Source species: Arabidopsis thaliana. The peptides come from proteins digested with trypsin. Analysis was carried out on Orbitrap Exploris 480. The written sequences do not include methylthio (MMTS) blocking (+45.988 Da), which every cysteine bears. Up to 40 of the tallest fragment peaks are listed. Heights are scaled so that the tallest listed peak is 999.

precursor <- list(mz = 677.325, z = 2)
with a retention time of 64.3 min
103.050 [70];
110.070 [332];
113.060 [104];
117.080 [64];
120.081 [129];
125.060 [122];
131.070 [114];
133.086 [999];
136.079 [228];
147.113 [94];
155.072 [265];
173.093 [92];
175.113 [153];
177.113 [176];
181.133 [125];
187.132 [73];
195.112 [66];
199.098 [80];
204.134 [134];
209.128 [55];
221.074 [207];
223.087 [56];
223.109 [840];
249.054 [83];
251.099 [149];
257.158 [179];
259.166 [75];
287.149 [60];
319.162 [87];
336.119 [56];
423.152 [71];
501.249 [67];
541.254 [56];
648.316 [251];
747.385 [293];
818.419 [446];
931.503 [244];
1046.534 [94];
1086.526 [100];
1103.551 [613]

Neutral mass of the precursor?
1352.635 Da, which is the difference m/z − 1.00728 multiplied by 2.

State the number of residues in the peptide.
Length: 11 residues.

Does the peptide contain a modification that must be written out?
Nope.

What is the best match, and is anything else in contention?
SYGDLAVFYYR
Probability correct: 0.99

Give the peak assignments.
501.249  y3 +YYR
648.316  y4 +F
747.385  y5 +V
818.419  y6 +A
931.503  y7 +L
1046.534  y8 +D
1103.551  y9 +G
251.099  b2 +SY
423.152  b4 +GD
1086.526  y9-NH3
223.109  a2
336.119  internal YGD
120.081  imm. F
136.079  imm. Y

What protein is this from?
Protein REDUCED CHLOROPLAST COVERAGE 2 (REC2, F4JKH6), residues 978 to 988; number of other genes with the same peptide: 9.

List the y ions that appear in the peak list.
y3, y4, y5, y6, y7, y8 and y9.

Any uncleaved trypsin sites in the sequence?
Missed sites: 0.